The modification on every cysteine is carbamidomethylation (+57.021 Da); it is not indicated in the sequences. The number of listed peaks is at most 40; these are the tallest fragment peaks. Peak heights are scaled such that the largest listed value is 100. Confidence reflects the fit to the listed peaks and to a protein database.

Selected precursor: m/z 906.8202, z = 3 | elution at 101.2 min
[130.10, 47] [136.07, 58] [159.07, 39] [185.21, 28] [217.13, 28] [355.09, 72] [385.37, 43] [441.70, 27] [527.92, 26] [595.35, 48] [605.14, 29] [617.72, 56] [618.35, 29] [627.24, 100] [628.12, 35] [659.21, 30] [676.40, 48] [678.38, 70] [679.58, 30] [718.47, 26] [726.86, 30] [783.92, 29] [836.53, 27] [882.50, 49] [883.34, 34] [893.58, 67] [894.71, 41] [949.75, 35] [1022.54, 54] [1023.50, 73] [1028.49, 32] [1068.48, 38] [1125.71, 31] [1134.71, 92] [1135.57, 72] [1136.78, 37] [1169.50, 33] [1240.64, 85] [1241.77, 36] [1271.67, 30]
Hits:
#1 DRLPIGDDWTTVTLLEGGTPLIHAK | firm
Mods: none; Elemental formula: C122H196N32O38; Calculated mass: 2717.4388 Da; Precursor error: -0.0 ppm; Explained intensity: 35%; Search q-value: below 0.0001; From protein: Threonine synthase (thrC, A0R220); Protein positions: 21-45; Precursor neutral mass: 2717.439 Da; Stretches of unproven order: D1-I5, G6-D8, T11-L15, G18-T19, P20-I22, H23-K25
Assigned peaks: 355.09 y3; 678.38 y6; 893.58 y9; 1022.54 y10; 882.50 b8; 595.35 b5; 894.71 y9 13C; 159.07 imm W; 1068.48 b9; 883.34 b8 13C; 1169.50 b10; 726.86 b13-H2O++; 441.70 b8++; 836.53 y8

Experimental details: The sample derives from Mycolicibacterium smegmatis. Sample conditions: material: whole cells; medium: Middlebrook 7H9; time: mid-exponential phase (OD600 0.8); genotype: nagA deletion mutant. The peptides come from proteins digested with trypsin. For these measurements the instrument was Orbitrap Fusion. Fragment tolerance: 0.5 m/z.